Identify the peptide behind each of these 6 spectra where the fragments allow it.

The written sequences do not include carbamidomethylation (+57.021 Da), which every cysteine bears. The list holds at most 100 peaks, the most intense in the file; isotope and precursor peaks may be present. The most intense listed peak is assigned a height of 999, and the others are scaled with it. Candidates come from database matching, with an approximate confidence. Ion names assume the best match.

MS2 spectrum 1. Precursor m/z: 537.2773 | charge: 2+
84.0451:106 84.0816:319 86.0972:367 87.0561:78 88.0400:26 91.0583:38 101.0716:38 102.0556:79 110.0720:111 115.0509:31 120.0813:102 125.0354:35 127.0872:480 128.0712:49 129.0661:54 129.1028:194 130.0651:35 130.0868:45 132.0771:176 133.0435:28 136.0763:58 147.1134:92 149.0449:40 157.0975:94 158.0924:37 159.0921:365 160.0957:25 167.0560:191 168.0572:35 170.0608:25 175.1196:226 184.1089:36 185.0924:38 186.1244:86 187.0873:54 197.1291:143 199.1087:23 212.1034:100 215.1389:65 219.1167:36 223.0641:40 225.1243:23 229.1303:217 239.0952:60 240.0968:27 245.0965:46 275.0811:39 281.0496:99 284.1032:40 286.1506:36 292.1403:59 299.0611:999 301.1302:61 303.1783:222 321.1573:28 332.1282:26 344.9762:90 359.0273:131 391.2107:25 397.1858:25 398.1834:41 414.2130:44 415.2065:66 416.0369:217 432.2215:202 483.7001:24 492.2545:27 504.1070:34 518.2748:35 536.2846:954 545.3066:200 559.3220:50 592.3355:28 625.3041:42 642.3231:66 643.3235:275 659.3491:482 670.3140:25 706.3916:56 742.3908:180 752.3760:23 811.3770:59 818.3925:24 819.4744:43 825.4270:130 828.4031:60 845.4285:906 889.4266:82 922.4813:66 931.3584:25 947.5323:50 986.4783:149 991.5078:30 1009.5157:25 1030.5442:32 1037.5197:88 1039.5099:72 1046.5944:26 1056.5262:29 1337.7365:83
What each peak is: 845.4285: y6, 659.3491: y5, 86.0972: immonium L/I, 159.0921: immonium W, 175.1196: y1, 303.1783: y2, 229.1303: b2, 432.2215: y3, 545.3066: y4, 84.0451: immonium E-H2O, 212.1034: b2-NH3, 102.0556: immonium E, 87.0561: immonium N, 415.2065: b3, 642.3231: y5-NH3, 828.4031: y6-NH3, 414.2130: y3-H2O, 398.1834: b3-NH3, 101.0716: immonium Q, 158.0924: y1-NH3, 286.1506: y2-NH3, 160.0957: immonium W isotope
Assignment: GK(carb)WNLEQR
Probability correct: 80%
Other candidates: (carb)-GKWNLEQR, 5%
The site of the modification is ambiguous.

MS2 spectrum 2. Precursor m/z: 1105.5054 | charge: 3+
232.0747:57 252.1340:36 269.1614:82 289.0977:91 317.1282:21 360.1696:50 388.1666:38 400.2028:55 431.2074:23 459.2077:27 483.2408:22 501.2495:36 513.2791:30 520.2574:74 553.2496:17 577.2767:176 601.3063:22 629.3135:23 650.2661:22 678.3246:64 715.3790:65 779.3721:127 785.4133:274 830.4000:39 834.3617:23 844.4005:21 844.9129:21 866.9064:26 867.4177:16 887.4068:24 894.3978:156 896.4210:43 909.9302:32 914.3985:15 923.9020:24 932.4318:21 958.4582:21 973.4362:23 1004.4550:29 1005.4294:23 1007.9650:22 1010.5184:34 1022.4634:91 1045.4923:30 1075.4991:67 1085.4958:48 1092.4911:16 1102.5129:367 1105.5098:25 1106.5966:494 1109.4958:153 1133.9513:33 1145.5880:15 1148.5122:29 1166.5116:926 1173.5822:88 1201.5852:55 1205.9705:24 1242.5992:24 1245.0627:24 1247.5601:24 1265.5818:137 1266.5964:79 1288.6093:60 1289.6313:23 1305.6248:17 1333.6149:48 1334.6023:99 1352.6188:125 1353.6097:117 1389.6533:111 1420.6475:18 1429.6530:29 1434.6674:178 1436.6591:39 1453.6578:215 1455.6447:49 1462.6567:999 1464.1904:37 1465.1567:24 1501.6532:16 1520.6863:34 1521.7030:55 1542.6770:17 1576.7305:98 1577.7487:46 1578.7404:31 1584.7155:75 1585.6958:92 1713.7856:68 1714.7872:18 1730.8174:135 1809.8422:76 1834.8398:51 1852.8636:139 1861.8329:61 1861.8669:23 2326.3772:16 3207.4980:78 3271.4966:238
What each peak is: 1462.6567: b14, 1166.5116: y11, 1102.5129: y11-CH4SO, 785.4133: b8, 1453.6578: y14, 1434.6674: a14, 577.2767: y5, 894.3978: y8, 1109.4958: y10, 1852.8636: y17, 1265.5818: y12, 1730.8174: b16, 779.3721: y7, 1352.6188: y13, 1334.6023: y13-H2O, 289.0977: b3, 1022.4634: y9, 1173.5822: b12, 269.1614: internal-PK(carb), 1584.7155: y15, 520.2574: y4, 1713.7856: b16-NH3, 715.3790: y7-CH4SO, 678.3246: y6, 232.0747: b2, 400.2028: internal-PK(carb)M, 1201.5852: y12-CH4SO, 1834.8398: y17-H2O, 360.1696: a4, 1455.6447: y27-NH3 2+, 1333.6149: b13, 1436.6591: y14-NH3, 830.4000: y8-CH4SO, 388.1666: b4, 1464.1904: y27 2+, 501.2495: internal-PK(carb)MT, 1010.5184: b11, 513.2791: y5-CH4SO, 1045.4923: y10-CH4SO, 1148.5122: y11-H2O, 1004.4550: y9-H2O, 459.2077: b5, 1105.5098: parent 3+, 1247.5601: y12-H2O, 1005.4294: y9-NH3, 431.2074: a5, 973.4362: b18-NH3 2+, 1861.8669: b17, 629.3135: b7, 958.4582: y9-CH4SO, 317.1282: internal-CGV, 1714.7872: b16-NH3 isotope, 1542.6770: b15-NH3, 1305.6248: a13, 1145.5880: a12
Assignment: ACGVAGIRPGAYCEPK(carb)MTSVGSQDTTGPM(ox)TR
Probability correct: 90%
Other candidates: none

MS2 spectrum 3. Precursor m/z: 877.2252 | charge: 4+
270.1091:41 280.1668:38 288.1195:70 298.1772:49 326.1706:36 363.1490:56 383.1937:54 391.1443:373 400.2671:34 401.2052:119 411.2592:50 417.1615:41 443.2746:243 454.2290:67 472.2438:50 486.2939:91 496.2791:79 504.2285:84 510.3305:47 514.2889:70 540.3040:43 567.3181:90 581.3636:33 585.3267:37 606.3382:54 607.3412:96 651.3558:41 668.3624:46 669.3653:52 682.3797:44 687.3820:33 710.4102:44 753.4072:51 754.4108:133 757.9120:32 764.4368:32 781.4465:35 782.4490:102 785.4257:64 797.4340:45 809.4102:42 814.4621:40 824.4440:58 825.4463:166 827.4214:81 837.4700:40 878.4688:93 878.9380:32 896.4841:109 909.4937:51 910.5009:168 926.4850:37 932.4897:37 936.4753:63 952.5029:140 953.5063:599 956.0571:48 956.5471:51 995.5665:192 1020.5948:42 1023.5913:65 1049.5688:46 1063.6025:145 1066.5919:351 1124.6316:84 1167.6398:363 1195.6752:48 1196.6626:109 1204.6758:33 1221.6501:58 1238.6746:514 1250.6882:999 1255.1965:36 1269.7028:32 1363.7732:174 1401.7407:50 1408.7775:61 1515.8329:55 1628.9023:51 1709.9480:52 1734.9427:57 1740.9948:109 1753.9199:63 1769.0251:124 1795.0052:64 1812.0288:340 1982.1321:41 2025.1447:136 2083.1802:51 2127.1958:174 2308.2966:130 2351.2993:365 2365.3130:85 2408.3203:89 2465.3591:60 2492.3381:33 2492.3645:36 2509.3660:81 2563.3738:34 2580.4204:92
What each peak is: 2351.2993: y21, 1167.6398: y21-NH3 2+, 1812.0288: y16, 1063.6025: y9, 2025.1447: y18, 1740.9948: y15, 2580.4204: y24, 2408.3203: y22, 827.4214: b8, 2509.3660: y23, 288.1195: b3, 1795.0052: y16-NH3, 1401.7407: y12, 411.2592: internal-PVTL, 298.1772: internal-PVT, 1195.6752: y22-H2O 2+, 956.0571: y17 2+, 510.3305: internal-PVTLV, 809.4102: b8-H2O, 417.1615: b4, 270.1091: b3-H2O, 814.4621: y14 2+, 280.1668: internal-PVT-H2O, 926.4850: b9, 1255.1965: y23 2+, 326.1706: internal-EPV, 2563.3738: y24-NH3, 581.3636: internal-PVTLVA, 1204.6758: y22 2+, 2492.3381: y23-NH3, 757.9120: y13 2+, 1269.7028: y11-H2O
Assignment: ESAEPVTLVATGPQTNVALLLNSHPELHGK(carb)IAR
Probability correct: 25%
Other candidates: none

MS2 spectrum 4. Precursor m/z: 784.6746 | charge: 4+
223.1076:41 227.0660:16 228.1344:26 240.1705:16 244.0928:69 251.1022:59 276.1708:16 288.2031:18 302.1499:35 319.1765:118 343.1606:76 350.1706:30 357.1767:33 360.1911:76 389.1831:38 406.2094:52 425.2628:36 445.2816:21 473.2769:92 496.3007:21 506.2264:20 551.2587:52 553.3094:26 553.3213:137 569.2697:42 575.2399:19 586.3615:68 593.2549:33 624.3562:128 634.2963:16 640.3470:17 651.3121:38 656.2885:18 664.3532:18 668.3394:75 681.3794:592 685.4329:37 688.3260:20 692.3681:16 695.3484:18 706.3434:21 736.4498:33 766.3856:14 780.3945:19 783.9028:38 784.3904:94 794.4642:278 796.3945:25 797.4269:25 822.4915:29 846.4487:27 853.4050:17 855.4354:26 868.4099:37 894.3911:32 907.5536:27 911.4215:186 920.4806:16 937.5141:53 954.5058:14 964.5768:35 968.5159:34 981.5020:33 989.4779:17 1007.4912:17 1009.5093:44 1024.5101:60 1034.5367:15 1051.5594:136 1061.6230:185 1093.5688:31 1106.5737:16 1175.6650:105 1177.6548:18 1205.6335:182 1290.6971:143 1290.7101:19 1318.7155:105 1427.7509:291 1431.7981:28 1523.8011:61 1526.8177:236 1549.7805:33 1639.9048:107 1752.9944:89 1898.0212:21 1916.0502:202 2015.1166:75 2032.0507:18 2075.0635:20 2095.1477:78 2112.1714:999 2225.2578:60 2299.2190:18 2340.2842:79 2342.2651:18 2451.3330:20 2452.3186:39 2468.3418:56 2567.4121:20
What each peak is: 2112.1714: y20, 681.3794: y7, 1427.7509: y14, 794.4642: y8, 1526.8177: y15, 1916.0502: y18, 911.4215: b7, 1061.6230: y11, 1290.6971: y13, 553.3213: y5, 624.3562: y6, 319.1765: b2, 1639.9048: y16, 1175.6650: y12, 473.2769: internal-IPVY, 1752.9944: y17, 2340.2842: y22, 2095.1477: y20-NH3, 360.1911: internal-PVY, 343.1606: internal-VQD, 668.3394: b5, 2015.1166: y19, 244.0928: internal-QD, 586.3615: internal-PVYLI, 2225.2578: y21, 1024.5101: b8, 251.1022: internal-SY, 2468.3418: y23, 406.2094: b3, 551.2587: b4-H2O, 569.2697: b4, 223.1076: internal-SY-CO, 2452.3186: y23-NH3 isotope, 389.1831: b3-NH3, 651.3121: b5-NH3, 685.4329: internal-PVYLIV, 425.2628: y3, 964.5768: y10, 302.1499: b2-NH3, 357.1767: internal-QDI, 350.1706: internal-SYV, 846.4487: b14-NH3 2+, 907.5536: y9, 228.1344: internal-VQ, 796.3945: b6, 496.3007: y4, 2451.3330: y23-NH3, 2567.4121: y24, 506.2264: internal-YVQD, 2075.0635: b17, 288.2031: y2, 664.3532: y7-NH3, 640.3470: a5, 1007.4912: b8-NH3
Assignment: (carb)-FKSYVQDIPVYLIVHDNPGLLGAGAHLR
Probability correct: 70%
Other candidates: FK(carb)SYVQDIPVYLIVHDNPGLLGAGAHLR, 15%
The site of the modification is ambiguous.

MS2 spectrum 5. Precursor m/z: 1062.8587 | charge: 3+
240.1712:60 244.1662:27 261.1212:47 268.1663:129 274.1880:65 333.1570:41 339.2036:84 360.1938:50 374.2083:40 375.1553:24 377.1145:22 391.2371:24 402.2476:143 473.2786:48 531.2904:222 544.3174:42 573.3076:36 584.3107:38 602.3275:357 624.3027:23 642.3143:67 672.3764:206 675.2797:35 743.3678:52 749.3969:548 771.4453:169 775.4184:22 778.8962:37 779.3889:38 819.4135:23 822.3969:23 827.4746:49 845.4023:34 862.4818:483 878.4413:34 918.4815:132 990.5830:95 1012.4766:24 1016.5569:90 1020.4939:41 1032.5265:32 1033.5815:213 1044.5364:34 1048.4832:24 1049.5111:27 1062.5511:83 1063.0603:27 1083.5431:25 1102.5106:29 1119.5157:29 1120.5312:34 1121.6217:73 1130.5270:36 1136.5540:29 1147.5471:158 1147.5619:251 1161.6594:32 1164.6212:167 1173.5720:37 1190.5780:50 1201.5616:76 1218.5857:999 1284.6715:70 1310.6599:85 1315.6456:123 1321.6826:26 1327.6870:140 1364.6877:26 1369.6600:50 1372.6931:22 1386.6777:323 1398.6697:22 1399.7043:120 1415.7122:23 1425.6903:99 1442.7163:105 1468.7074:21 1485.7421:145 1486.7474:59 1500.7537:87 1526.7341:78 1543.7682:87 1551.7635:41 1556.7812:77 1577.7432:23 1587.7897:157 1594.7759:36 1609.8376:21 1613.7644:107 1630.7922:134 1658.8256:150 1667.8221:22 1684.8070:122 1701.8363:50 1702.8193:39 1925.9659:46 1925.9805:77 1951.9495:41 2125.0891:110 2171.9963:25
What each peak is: 1218.5857: b11, 749.3969: y6, 862.4818: y7, 602.3275: y5, 1386.6777: b13, 531.2904: y4, 1033.5815: y8, 672.3764: b6, 771.4453: b7, 1164.6212: y9, 1147.5471: b10, 1485.7421: b14, 402.2476: y3, 1327.6870: y10, 1630.7922: y13, 918.4815: b8, 268.1663: internal-PAV, 1315.6456: b12, 1684.8070: y14-NH3, 1613.7644: y13-NH3, 1442.7163: y11, 1425.6903: y11-NH3, 1016.5569: y8-NH3, 1543.7682: y12, 1310.6599: y10-NH3, 339.2036: internal-APAV, 1526.7341: y12-NH3, 1556.7812: b15, 1201.5616: b11-NH3, 274.1880: y2, 1486.7474: b14 isotope, 1701.8363: y14, 360.1938: b3, 1369.6600: b13-NH3, 473.2786: b4, 544.3174: b5, 1951.9495: y17-NH3, 374.2083: internal-PYI, 584.3107: y5-H2O, 573.3076: internal-PYIAQ, 1130.5270: b10-NH3, 1032.5265: b9, 375.1553: internal-ASTD, 377.1145: internal-M(ox)ND, 1468.7074: b14-NH3
Assignment: VPYIAQVM(ox)NDAPAVASTDYMK(carb)LFAEQVR
Probability correct: 90%
Other candidates: none

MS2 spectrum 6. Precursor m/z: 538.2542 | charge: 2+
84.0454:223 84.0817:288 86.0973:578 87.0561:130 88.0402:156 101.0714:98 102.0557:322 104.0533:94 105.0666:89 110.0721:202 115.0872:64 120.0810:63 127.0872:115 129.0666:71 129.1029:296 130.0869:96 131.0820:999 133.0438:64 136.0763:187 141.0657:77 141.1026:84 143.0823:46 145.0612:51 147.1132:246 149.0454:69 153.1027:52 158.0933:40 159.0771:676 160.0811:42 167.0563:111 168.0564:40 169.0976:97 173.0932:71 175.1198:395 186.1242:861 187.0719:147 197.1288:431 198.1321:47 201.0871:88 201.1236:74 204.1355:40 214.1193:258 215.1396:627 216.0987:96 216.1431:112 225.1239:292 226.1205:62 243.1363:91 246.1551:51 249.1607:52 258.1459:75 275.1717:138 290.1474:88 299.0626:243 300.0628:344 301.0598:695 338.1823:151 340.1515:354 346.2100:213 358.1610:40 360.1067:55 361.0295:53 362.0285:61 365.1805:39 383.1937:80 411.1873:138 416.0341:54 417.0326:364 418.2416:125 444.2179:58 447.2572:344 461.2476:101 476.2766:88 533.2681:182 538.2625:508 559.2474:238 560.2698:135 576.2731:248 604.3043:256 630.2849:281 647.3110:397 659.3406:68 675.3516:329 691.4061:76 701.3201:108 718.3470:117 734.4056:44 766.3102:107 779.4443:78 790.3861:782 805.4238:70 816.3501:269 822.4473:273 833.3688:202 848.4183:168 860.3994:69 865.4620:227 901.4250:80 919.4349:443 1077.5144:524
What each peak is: 215.1396: a2, 86.0973: immonium L/I, 647.3110: y5, 175.1198: y1, 340.1515: b3-H2O, 102.0557: a1, 225.1239: b2-H2O, 630.2849: y5-NH3, 816.3501: y7-NH3, 576.2731: y4, 559.2474: y4-NH3, 84.0454: immonium E-H2O, 833.3688: y7, 88.0402: immonium D, 411.1873: b4-H2O, 718.3470: y6, 216.1431: a2 isotope, 701.3201: y6-NH3, 461.2476: y3, 243.1363: b2, 290.1474: y2, 444.2179: y3-NH3, 158.0933: y1-NH3, 358.1610: b3
Assignment: ELDAADK(carb)DR
Probability correct: 90%
Other candidates: none

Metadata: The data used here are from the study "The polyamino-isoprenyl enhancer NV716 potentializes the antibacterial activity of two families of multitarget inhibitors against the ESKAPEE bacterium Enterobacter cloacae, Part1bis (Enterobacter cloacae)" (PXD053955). Organism of origin: Enterobacter cloacae. The protein sample was treated with trypsin for digestion. For these measurements the instrument was Q Exactive Plus. Note that fragments of known charge are reported as if singly charged.